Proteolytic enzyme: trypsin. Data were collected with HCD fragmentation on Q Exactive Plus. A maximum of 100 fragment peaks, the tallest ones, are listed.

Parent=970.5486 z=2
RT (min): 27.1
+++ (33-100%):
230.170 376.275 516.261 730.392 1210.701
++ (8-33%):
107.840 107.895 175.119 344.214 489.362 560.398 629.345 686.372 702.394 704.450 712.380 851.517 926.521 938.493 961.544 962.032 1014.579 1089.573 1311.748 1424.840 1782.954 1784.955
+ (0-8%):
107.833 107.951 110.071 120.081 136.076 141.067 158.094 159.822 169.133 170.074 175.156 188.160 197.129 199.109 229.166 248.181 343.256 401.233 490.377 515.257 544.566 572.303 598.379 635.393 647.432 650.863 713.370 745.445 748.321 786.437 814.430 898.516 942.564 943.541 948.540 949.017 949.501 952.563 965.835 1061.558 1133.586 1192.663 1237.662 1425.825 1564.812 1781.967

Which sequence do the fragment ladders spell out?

Converting the precursor at m/z 970.5486 (2+) to neutral mass gives 1939.083 Da.

The y series goes from the C-terminus, and its starting value is water plus a proton (19.018):
y1 376.275: +357.257 = K(+229.16)
y2 489.362: +113.087 = L/I
y3 560.398: +71.036 = A
y4 647.432: +87.034 = S
y5 704.450: +57.018 = G
y6 851.517: +147.067 = F
y7 1014.579: +163.062 = Y
y9 1210.701: +196.122 = a mass that would fit P + V
y10 1311.748: +101.047 = T
y11 1424.840: +113.092 = L/I
From the final y ion to the whole peptide (MH+): 515.25 = a stretch that the mass alone does not identify

We read the b series from the N-terminus, starting from a proton (1.007):
b1 344.214: +343.207 = N with the terminal +229.16
b2 401.233: +57.019 = G
b3 516.261: +115.028 = D
b4 629.345: +113.084 = L/I
b5 730.392: +101.047 = T
b7 926.521: +196.129 = a mass that would fit P + V
b8 1089.573: +163.052 = Y
b? 1564.812: +475.239 = a stretch that the mass alone does not identify
Remaining mass between the last b ion and MH+ - H2O: 357.27 = K(+229.16)

Putting the steps together: [+229.1629]-NGDLT[196.129]YFGSALK[+229.1629]. This is not a full sequence. L is written for L/I.

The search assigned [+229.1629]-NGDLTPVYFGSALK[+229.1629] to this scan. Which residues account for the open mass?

- PV: calculated 196.121, observed 196.129
Calculated mass 1939.082 Da; observed 1939.083 Da.

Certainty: confident
Fragment assignments:
- 516.261: b3
- 230.170: tag ion
- 730.392: b5
- 376.275: y1
- 1210.701: y9
- 629.345: b4
- 1014.579: y7
- 489.362: y2
- 704.450: y5
- 962.032: precursor-17^2
- 851.517: y6
- 344.214: b1
- 926.521: b7
- 961.544: precursor-18^2
- 1424.840: y11
- 560.398: y3
- 1089.573: b8
- 702.394: a5
- 1311.748: y10
- 712.380: b5-18
- 647.432: y4
- 1564.812: b13
- 401.233: b2
- 120.081: immonium F
- 898.516: a7
- 136.076: immonium Y
- 169.133: PV-28 internal
- 197.129: PV internal
- 713.370: b5-17
- 199.109: TP internal